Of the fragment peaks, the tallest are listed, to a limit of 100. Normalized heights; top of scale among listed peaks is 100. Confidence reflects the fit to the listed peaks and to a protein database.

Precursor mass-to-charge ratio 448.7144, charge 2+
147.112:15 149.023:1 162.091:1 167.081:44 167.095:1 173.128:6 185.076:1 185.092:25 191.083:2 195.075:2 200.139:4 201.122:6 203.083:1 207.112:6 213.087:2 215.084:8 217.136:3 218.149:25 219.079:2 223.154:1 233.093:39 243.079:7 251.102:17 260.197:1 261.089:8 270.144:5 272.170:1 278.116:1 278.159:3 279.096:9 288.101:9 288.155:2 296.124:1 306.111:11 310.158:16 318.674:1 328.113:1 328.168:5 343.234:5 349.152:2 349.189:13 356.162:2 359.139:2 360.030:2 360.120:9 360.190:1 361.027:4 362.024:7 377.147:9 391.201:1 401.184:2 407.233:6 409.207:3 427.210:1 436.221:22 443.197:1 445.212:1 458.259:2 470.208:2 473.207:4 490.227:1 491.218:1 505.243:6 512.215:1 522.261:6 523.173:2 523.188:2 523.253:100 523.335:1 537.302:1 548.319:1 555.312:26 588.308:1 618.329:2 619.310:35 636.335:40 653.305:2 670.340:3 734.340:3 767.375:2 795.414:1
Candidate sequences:
* EMISSMAK | 99%
Modified residues: none
Precursor error: -0.1 ppm
Bond coverage: 7 of 7
Species: Bdellovibrio bacteriovorus
Explained peaks: y1 at 147.11; y2 at 218.15; y3 at 349.19; y4 at 436.22; y5 at 523.25; y6 at 636.34; y6^2 at 318.67; y7 at 767.38; b2 at 261.09; y2-H2O at 200.14; y2-NH3 at 201.12; y5-H2O at 505.24; y6-H2O at 618.33; y6-NH3 at 619.31; y6-NH3^2 at 310.16; b2-H2O at 243.08; b3-H2O at 356.16; b4-H2O at 443.20; a2 at 233.09; int SM-CO at 191.08; int MA at 203.08; int SM at 219.08; int ISS-H2O at 270.14; int SSM-H2O at 288.10; int ISS at 288.16; int SSM at 306.11; int SSMA at 377.15

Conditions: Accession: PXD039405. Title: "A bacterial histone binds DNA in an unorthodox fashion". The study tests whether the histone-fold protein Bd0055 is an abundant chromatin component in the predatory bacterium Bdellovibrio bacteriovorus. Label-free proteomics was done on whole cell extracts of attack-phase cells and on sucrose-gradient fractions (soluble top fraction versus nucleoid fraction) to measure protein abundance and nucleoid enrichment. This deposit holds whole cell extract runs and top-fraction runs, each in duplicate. Sample conditions: organism: Bdellovibrio bacteriovorus; material: cells; extract: whole cell extract; method: Q Exactive, HCD, 120 min gradient. The proteins had been digested by trypsin. The peptide ions were fragmented by HCD.